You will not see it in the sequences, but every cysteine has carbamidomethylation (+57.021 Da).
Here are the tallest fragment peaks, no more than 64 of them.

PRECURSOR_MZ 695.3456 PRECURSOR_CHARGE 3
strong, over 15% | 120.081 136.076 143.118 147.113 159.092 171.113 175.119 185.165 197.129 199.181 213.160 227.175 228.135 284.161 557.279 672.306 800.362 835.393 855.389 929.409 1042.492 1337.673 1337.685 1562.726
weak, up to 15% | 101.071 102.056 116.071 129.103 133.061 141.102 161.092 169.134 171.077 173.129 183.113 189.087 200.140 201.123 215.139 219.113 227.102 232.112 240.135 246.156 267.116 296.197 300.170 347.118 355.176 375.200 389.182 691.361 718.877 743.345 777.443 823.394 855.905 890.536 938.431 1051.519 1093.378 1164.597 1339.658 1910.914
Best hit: STLWCVPVVLEGAN[Deamidated]GTSHR (confident)
Modified residues: deamidation on N14 | Molecular formula: C90H142N26O29S | Monoisotopic mass: 2083.0157 Da | Error: -0.3 ppm | Intensity explained: 31% | Backbone bonds with an ion: 10 of 18 | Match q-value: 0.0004 | Species: Trypanosoma brucei | Observed mass: 2083.015 Da
Fragment assignments:
mz,ion
800.362,y8
1337.685,y13
557.279,y5
929.409,y9
159.092,Imm-W
1042.492,y10
672.306,y6
175.119,y1
284.161,b3-H2O
102.056,Imm-E
296.197,VPV internal
189.087,b2
171.077,b2-H2O
743.345,y7
718.877,y14^2+
161.092,a2

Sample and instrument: This one is from Trypanosoma brucei. Conditions of this sample: material: cells; time: bloodstream form. The digest was prepared with trypsin. Note that the instrument was Q Exactive. Fragment m/z values are singly charged equivalents where a charge could be assigned, and as recorded otherwise.